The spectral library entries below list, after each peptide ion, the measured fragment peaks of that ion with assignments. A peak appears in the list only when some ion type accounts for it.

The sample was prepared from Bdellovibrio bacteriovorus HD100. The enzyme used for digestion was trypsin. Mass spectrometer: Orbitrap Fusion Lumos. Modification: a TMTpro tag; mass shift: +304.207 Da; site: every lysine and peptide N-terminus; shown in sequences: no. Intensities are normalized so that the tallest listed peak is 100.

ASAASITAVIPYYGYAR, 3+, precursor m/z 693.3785
> 175.119=4 (y1)
> 233.128=7 (internal PY-CO)
> 261.123=8 (internal PY)
> 305.214=6 (tag ion)
> 445.214=6 (y7++)
> 463.283=4 (b2)
> 466.240=5 (y4)
> 534.320=14 (b3)
> 605.357=34 (b4)
> 612.278=4 (y5-NH3)
> 629.303=11 (y5)
> 674.378=27 (b5-H2O)
> 787.462=5 (b6-H2O)
> 792.365=8 (y6)
> 805.473=9 (b6)
> 872.390=6 (y7-NH3)
> 888.511=7 (b7-H2O)
> 889.419=100 (y7)
> 906.520=5 (b7)
> 959.548=4 (b8-H2O)
> 977.559=8 (b8)
> 1002.503=24 (y8)
> 1101.570=14 (y9)
> 1172.613=8 (y10)
> 1273.655=7 (y11)
ID confidence: 99%